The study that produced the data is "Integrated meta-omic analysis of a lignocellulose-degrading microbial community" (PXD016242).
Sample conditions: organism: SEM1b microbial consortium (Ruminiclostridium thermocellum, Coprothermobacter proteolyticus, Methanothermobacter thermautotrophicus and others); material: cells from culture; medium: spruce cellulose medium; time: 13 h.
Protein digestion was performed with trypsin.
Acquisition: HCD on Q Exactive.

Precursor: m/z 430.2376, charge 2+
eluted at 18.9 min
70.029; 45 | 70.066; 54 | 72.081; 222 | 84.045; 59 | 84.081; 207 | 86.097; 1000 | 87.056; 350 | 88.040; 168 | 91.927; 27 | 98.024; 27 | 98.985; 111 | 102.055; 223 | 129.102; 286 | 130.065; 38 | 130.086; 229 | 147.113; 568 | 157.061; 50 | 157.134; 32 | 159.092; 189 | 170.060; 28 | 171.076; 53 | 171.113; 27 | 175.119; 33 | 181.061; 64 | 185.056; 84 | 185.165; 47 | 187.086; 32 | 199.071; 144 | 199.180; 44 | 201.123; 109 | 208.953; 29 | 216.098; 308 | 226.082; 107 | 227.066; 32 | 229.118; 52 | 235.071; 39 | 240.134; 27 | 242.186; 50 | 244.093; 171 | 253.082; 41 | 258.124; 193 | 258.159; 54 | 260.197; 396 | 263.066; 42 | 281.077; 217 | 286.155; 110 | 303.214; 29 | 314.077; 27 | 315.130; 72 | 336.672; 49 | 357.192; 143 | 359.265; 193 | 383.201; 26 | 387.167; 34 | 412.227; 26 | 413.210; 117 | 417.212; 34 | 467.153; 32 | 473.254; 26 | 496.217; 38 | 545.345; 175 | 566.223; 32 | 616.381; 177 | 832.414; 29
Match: NEAWVIK
Confidence in the match: 99%
PTMs: none; Formula: C40H62N10O11; Error: +0.8 ppm; Protein: Rubredoxin-type Fe(Cys)4 protein (Cthe_0063, A3DBH5); Protein positions: 89-95; Measured neutral mass: 858.461 Da
Peaks accounted for: 72.081: imm. V | 84.045: imm. E-H2O | 84.081: imm. K-NH3 | 86.097: imm. L/I | 87.056: a1 | 102.055: imm. E | 129.102: y1-H2O | 130.086: y1-NH3 | 147.113: y1 | 159.092: imm. W | 216.098: a2 | 226.082: b2-H2O | 227.066: b2-NH3 | 242.186: y2-H2O | 244.093: b2 | 258.124: int(AW) | 258.159: int(WV-CO) | 260.197: y2 | 286.155: int(WV) | 315.130: b3 | 357.192: int(AWV) | 359.265: y3 | 387.167: int(EAW) | 545.345: y4 | 616.381: y5